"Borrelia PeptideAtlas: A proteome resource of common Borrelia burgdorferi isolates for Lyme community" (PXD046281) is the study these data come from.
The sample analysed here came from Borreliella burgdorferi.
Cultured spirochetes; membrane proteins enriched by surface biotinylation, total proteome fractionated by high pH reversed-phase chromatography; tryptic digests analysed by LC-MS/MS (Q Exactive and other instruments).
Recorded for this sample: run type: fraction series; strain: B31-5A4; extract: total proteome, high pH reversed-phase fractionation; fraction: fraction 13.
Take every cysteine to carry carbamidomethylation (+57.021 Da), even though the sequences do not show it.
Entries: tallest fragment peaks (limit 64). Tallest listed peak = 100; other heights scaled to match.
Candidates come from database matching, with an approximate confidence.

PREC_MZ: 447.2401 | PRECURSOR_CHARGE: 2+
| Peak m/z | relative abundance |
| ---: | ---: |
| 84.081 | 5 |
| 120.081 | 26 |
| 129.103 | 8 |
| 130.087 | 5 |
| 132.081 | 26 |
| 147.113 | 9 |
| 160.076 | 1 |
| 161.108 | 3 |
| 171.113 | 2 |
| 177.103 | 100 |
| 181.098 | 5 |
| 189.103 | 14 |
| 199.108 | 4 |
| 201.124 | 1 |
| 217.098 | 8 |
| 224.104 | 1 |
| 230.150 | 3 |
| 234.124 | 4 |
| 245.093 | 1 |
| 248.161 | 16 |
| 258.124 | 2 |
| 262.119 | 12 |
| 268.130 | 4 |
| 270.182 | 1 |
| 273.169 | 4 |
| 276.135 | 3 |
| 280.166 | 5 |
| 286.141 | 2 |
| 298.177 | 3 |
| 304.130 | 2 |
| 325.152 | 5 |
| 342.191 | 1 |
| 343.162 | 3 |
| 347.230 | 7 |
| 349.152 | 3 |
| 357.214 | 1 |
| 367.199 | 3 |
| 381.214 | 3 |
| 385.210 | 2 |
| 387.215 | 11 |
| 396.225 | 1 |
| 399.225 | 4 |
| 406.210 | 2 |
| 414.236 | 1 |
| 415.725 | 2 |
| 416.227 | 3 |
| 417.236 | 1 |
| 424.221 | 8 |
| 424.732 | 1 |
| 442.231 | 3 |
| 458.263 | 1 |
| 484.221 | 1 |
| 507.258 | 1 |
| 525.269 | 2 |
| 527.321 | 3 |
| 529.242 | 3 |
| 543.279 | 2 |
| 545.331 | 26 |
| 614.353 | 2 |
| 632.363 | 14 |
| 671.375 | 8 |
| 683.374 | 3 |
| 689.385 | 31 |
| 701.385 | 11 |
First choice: NFSGILN[Deamidated]K
Probability correct: 99%
Modified residues: deamidation on N7 | Precursor mass error: +0.2 ppm | Matched intensity: 24% | Backbone bonds with an ion: 3 of 7 | Order not fixed by the main ion series: N1-F2, G4-N7
Annotated peaks: y(1) at 147.113, y(5) at 545.331, y(5)++ at 273.169, b(2) at 262.119, b(3) at 349.152, y(1)-H2O at 129.103, y(1)-NH3 at 130.087, y(3)-H2O at 357.214, y(7)-H2O++ at 381.214, b(2)-NH3 at 245.093, a(2) at 234.124, internal GILN[Deamidated] at 399.225, K-NH3 immonium at 84.081, F immonium at 120.081